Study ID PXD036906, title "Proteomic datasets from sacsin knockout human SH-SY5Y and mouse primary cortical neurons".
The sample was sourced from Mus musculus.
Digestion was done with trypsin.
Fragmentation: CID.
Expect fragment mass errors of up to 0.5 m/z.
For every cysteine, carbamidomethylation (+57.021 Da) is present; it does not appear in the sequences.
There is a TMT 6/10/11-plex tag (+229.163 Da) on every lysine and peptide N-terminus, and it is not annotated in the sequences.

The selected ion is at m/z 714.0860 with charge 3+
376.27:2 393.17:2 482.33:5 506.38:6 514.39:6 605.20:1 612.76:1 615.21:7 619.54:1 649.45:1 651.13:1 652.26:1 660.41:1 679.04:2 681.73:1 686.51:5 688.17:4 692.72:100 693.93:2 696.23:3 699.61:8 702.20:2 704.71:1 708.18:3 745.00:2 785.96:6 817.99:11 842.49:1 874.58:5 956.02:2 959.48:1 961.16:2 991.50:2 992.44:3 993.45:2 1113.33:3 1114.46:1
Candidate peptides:
1. YLPGPLQDM(ox)FKK [0.98]
Elemental formula: C92[13C]12H165N18[15N]3O24S | Calculated monoisotopic mass: 2139.2371 Da | Precursor mass error: -0.4 ppm | Explained intensity: 62% | Backbone bonds with an ion: 4 of 11 | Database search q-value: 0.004 | Precursor neutral mass: 2139.236 Da | Residues whose order the peaks leave open: P3-P5, L6-D8, M9-K12
Assignments: 692.72 [y7++], 817.99 [y10++], 514.39 [y4++], 506.38 [b2+], 708.18 [prec-H2O+++], 393.17 [b1+]